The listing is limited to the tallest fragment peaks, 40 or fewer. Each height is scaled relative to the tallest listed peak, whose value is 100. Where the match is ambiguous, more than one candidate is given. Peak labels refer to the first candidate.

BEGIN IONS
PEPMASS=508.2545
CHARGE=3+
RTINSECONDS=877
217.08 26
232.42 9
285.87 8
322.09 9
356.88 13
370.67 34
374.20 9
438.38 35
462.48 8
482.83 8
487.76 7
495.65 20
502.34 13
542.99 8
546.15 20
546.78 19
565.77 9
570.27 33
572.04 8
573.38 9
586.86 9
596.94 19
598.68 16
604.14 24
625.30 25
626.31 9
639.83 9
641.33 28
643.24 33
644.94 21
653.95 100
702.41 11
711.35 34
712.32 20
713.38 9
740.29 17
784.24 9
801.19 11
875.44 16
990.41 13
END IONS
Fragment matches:
y3 +K[+14.0157]GR 374.20
y5 +PV 570.27
y5++ 285.87
y6 +A 641.33
y7++ +A 356.88
y8 +Y 875.44
y8++ 438.38
y9 +D 990.41
y9++ 495.65
y10++ +T 546.15
y11++ +T 596.94
y12++ +G 625.30
y13++ +G 653.95
y14++ +D 711.35
b2 +TD 217.08
y13-H2O++ 644.94
y14-H2O++ 702.41
prec-H2O+++ 502.34
Proposed peptides: {"TDGGTTDYAAPVK[+14.0157]GR": "90%"}
Modified residues: methylation on K13; Calculated mass: 1521.7423 Da; Precursor mass error: -0.4 ppm; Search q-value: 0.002; Taxon: Homo sapiens; Order not fixed by the main ion series: P11-V12, K13-R15

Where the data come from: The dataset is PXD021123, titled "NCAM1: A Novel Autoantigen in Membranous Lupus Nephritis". Biological source: Homo sapiens. Cleavage enzyme: trypsin. Note that the data were acquired on Orbitrap Fusion Lumos with HCD fragmentation. Fragments were measured at unit resolution, so match them within 0.5 m/z.